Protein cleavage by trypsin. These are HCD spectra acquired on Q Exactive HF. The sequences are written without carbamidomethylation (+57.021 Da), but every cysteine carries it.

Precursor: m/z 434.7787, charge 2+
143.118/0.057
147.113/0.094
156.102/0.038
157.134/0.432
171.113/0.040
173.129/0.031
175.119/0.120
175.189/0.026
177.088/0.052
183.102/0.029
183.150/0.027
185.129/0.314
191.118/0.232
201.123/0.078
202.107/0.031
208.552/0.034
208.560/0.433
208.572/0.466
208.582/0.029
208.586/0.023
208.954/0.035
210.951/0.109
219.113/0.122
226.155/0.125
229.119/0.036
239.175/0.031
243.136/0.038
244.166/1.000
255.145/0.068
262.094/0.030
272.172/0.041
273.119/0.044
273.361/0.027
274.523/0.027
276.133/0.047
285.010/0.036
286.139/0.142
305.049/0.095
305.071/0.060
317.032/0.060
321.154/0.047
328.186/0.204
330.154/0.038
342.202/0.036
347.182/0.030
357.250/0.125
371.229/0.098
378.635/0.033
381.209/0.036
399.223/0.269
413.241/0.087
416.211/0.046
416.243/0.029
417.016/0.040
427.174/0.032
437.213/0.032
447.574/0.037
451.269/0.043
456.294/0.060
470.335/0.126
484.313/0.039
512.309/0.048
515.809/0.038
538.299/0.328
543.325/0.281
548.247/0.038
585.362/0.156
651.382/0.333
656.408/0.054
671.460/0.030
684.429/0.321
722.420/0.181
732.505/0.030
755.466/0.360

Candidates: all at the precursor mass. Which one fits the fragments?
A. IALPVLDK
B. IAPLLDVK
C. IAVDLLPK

Answer C: IAVDLLPK. The b and y ion matches total 4 for A, 4 for B and 10 for C.

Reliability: very high
Peak labels:
* 147.113 = y1+
* 157.134 = a2+
* 185.129 = b2+
* 226.155 = y2-H2O+
* 244.166 = y2+
* 286.139 = internal AVD
* 328.186 = internal VDL
* 342.202 = internal DLL
* 357.250 = y3+
* 371.229 = a4+
* 381.209 = b4-H2O+
* 399.223 = b4+
* 470.335 = y4+
* 484.313 = a5+
* 512.309 = b5+
* 585.362 = y5+
* 684.429 = y6+
* 755.466 = y7+